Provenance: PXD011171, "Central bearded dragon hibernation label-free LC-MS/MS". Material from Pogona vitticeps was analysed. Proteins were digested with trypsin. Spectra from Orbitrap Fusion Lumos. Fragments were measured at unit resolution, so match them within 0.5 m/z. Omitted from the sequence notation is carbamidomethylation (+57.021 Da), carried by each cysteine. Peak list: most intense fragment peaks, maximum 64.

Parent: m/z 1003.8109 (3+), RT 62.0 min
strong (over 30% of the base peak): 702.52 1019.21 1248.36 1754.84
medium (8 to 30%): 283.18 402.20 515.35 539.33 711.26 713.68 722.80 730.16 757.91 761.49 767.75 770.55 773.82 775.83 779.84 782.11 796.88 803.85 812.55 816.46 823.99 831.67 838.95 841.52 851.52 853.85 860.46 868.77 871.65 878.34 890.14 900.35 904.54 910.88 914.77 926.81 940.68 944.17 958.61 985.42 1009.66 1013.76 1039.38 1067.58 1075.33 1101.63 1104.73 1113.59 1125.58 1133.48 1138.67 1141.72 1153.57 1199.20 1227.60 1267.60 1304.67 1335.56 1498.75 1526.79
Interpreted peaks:
539.33 → y5
702.52 → y6
904.54 → y8
1138.67 → y10
1267.60 → y11
1526.79 → y13
1754.84 → y15
878.34 → y15²⁺
1019.21 → y18²⁺
1248.36 → y22²⁺
1304.67 → y23²⁺
402.20 → b5
515.35 → b6
860.46 → b9
Best candidate: SGDAAIVDMIPGKPMCVESFSDYPPLGR
ID confidence: probable, 90%
Modified residues: only the fixed ones; Molecular formula: C131H205N33O42S3; Calculated monoisotopic mass: 3008.4082 Da; Error: +0.9 ppm; Intensity explained: 40%; Backbone bonds with an ion: 11 of 27; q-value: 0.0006; Protein match: Elongation factor 1-alpha (EEF1A1, A0A6J0T3F0); Taxon: Pogona vitticeps; Observed mass: 3008.411 Da; Residues whose order the peaks leave open: S1-A5, V7-M9, P11-K13, P14-M15, C16-V17, S19-F20, S21-D22, P24-R28